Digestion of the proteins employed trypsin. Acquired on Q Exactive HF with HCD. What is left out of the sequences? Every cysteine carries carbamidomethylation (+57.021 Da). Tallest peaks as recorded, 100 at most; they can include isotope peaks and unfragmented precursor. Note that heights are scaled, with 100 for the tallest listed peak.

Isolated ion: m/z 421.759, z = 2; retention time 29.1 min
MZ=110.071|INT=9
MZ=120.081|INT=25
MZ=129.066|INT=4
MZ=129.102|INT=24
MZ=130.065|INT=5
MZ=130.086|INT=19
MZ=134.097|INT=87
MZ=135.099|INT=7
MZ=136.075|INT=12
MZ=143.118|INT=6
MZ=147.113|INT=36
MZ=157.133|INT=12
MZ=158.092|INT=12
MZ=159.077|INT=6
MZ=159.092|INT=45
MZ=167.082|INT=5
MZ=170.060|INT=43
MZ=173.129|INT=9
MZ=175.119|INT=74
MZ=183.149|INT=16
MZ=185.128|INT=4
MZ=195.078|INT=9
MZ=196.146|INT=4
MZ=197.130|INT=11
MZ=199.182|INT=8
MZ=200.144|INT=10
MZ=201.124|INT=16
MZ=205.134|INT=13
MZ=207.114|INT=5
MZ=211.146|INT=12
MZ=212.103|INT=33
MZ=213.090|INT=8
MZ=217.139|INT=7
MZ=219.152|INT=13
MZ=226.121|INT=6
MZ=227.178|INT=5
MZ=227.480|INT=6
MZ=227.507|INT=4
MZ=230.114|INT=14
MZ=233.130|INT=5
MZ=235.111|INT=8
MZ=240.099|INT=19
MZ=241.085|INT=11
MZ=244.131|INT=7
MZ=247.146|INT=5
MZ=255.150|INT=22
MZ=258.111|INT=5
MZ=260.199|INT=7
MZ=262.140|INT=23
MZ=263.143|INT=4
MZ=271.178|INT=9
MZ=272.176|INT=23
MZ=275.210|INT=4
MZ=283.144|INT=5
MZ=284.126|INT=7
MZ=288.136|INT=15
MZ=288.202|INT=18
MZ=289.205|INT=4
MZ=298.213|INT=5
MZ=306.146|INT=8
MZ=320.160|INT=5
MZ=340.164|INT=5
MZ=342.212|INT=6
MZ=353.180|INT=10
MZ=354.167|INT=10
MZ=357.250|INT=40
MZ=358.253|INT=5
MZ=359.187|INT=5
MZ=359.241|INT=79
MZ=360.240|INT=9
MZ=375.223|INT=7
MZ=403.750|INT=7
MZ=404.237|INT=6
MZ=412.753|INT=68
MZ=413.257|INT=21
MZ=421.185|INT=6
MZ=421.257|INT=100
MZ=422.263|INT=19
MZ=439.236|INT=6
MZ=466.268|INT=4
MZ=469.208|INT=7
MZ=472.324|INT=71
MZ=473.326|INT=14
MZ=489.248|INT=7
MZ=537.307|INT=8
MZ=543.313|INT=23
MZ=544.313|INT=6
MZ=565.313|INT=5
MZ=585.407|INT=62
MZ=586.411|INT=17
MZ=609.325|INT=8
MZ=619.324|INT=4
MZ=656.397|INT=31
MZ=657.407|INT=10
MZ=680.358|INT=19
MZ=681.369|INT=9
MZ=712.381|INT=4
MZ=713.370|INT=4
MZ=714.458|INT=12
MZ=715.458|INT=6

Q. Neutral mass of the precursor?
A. Evaluating 2 × (m/z − 1.00728) gives 841.503 Da.

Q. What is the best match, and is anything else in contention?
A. QELLAIR (confidence 0.98)

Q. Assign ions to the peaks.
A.
- 158.092: y1-NH3
- 175.119: y1
- 230.114: a2
- 240.099: b2-H2O
- 241.085: b2-NH3
- 258.111: b2
- 271.178: y2-NH3
- 288.202: y2
- 289.205: y2+i
- 298.213: LLA internal
- 342.212: y3-NH3
- 353.180: b3-H2O
- 354.167: b3-NH3
- 359.241: y3
- 412.753: precursor-H2O(2+)
- 413.257: precursor-H2O(2+)+i
- 466.268: b4-H2O
- 472.324: y4
- 473.326: y4+i
- 537.307: b5-H2O
- 585.407: y5
- 586.411: y5+i
- 714.458: y6
- 715.458: y6+i